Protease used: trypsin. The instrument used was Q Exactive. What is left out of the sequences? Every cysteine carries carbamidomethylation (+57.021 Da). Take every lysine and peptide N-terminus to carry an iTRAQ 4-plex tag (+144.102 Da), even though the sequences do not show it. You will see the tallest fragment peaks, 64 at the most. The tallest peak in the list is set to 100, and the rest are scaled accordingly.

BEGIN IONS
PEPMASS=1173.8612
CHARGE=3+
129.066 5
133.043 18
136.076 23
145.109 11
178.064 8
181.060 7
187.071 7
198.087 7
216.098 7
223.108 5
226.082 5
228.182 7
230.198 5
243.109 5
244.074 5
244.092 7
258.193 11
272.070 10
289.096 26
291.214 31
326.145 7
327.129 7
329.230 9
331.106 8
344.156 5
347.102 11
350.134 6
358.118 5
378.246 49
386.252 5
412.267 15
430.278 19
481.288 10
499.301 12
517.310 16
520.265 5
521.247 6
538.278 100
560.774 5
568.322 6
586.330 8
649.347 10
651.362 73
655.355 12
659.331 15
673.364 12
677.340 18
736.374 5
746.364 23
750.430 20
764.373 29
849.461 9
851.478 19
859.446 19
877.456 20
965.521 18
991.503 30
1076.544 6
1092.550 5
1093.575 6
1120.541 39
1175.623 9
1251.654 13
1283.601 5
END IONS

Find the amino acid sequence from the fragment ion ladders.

The precursor appears at m/z 1173.8612 with charge 3+; its neutral mass is 3518.562 Da.

y series read C-terminus first; origin at water plus a proton (19.018):
y1 291.214: +272.196 = K(+144.10)
y2 378.246: +87.032 = S
y3 538.278: +160.032 = C(+57.02)
y4 651.362: +113.084 = L/I
y5 750.430: +99.068 = V
y6 851.478: +101.048 = T
y7 965.521: +114.043 = N
y8 1093.575: +128.054 = Q
y10 1251.654: +158.079 = a gap, perhaps A + S, or G + T
Mass difference, last y ion to MH+: 2267.92 = an unread stretch

b series (read from the N-terminus; start 1.007, a proton):
b1 258.193: +257.186 = L/I with the terminal +144.10
b2 329.230: +71.037 = A
b3 430.278: +101.048 = T
b4 517.310: +87.032 = S
b5 677.340: +160.030 = C(+57.02)
b6 764.373: +87.033 = S
b7 877.456: +113.083 = L/I
b8 991.503: +114.047 = N
b9 1120.541: +129.038 = E
b10 1283.601: +163.060 = Y

Joining the ladders at b 1283.601 and y 1251.654: 985.32 = an unread stretch

Sequence with mass gaps: LATSCSLNEY{985.32}{158.079}QNTVLCSK. Any L could be I.

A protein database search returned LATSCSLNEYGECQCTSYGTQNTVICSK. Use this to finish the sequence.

- GEC(cam)QC(cam)TSY: calculated 985.327, observed 985.32
- GT: calculated 158.069, observed 158.079
Whole peptide: calculated 3518.567 Da, measured 3518.562.

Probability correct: 99%
Annotation:
291.214,y1
378.246,y2
538.278,y3
651.362,y4
750.430,y5
851.478,y6
965.521,y7
1093.575,y8
1251.654,y10
258.193,b1
329.230,b2
430.278,b3
517.310,b4
677.340,b5
764.373,b6
877.456,b7
991.503,b8
1120.541,b9
1283.601,b10
520.265,y3-H2O
521.247,y3-NH3
1076.544,y8-NH3
412.267,b3-H2O
499.301,b4-H2O
659.331,b5-H2O
746.364,b6-H2O
859.446,b7-H2O
230.198,a1
649.347,a5
736.374,a6
849.461,a7
1092.550,a9
187.071,internal-GE
198.087,internal-NT-H2O
216.098,internal-NT
226.082,internal-NE-H2O
243.109,internal-QN
244.092,internal-NE
289.096,internal-CQ
326.145,internal-TQN-H2O
344.156,internal-TQN
347.102,internal-GEC
350.134,internal-EYG
133.043,imm. C(cam)
136.076,imm. Y
145.109,whole tag